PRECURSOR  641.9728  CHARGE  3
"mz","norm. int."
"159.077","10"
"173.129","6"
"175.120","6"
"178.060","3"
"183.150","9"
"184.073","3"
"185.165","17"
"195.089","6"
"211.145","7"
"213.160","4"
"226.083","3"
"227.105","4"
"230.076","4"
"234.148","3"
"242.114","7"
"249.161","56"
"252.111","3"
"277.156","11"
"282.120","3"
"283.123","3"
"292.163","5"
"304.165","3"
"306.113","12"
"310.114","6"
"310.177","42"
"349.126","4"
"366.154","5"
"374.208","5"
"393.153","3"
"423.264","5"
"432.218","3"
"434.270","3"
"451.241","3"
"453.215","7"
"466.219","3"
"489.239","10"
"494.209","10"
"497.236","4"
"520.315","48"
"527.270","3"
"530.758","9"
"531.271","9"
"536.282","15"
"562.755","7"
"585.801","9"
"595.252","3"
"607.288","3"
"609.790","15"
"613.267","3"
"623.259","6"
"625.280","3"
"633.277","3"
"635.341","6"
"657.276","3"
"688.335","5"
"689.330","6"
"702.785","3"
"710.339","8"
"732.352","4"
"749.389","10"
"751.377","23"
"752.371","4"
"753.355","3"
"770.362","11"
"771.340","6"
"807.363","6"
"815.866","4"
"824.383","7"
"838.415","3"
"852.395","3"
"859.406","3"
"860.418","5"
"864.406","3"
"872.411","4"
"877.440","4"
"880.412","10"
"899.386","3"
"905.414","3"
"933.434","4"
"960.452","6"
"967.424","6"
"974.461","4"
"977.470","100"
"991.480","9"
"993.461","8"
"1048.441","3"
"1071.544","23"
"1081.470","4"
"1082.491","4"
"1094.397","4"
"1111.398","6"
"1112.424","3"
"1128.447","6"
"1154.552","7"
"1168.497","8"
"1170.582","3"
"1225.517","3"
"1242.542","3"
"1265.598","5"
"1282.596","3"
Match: YLNNHQYNQNDPIYK (confidence 99%)
Modified residues: none | Monoisotopic mass: 1922.8911 Da | Precursor mass error: +2.8 ppm | Intensity explained: 35% | Measured neutral mass: 1922.897 Da | Order taken from the database: Y1-L2, H5-Q6, Y14-K15
Peaks accounted for:
249.16,a2
277.16,b2
310.18,y2
366.15,internal NNH
374.21,internal PIY
423.26,y3
489.24,internal DPIY
494.21,internal NNHQ
520.32,y4
625.28,b5-NH3
635.34,y5
710.34,y11++
732.35,y6-NH3
749.39,y6
770.36,b6
815.87,y13-NH3++
824.38,y13++
860.42,y7-NH3
872.41,y14-NH3++
877.44,y7
933.43,b7
974.46,y8-NH3
991.48,y8
1154.55,y9

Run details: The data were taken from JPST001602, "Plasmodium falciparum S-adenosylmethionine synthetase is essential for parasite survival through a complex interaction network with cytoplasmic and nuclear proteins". Enzyme: trypsin. The experiment used HCD for fragmentation.